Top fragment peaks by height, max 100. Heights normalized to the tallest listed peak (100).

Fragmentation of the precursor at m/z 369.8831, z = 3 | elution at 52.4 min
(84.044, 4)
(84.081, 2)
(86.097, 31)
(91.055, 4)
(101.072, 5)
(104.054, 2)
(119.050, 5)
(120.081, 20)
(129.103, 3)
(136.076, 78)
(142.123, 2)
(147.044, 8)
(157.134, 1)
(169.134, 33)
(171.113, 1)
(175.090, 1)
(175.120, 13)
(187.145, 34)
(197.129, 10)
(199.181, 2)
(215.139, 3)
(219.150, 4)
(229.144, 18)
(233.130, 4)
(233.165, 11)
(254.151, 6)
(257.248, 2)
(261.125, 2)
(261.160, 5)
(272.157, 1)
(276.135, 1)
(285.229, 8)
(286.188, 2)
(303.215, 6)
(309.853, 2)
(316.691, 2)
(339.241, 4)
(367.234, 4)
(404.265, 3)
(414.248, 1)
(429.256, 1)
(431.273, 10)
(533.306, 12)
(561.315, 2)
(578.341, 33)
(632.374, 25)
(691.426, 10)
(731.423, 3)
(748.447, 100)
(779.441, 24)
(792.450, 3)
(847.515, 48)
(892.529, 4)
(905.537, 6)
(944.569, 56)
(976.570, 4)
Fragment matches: 84.044: imm(Q-NH3), 84.081: imm(K-NH3), 86.097: imm(L/I), 101.072: imm(Q), 120.081: imm(F), 136.076: imm(Y), 169.134: int PV-CO, 171.113: int GI, 175.120: y1, 197.129: int PV, 233.130: a2, 233.165: int IF-CO, 254.151: int PVG, 261.125: b2, 261.160: int IF, 276.135: int FQ, 286.188: y2-NH3, 303.215: y2, 367.234: int PVGI, 414.248: y3-NH3, 431.273: y3, 561.315: y4-NH3, 578.341: y4, 691.426: y5, 731.423: y6-NH3, 748.447: y6, 847.515: y7, 944.569: y8
Possible identities:
1. YPVGIFQKR | confident
Modifications: none | Elemental formula: C53H82N14O12 | Calculated mass: 1106.6237 Da | Intensity explained: 73% | Bonds covered: 8 of 8 | Source protein: Mitotic spindle assembly checkpoint protein MAD2B (MAD2L2, Q9UI95) | Position in protein: 37-45 | Species: Homo sapiens | Observed mass: 1106.627 Da

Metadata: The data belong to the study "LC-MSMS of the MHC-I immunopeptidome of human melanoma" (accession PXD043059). The biological source of the sample is Homo sapiens. Sample details: extract: MHC class I immunoprecipitated peptides. Which protease was used? None; the peptides were measured undigested. Run on orbitrap.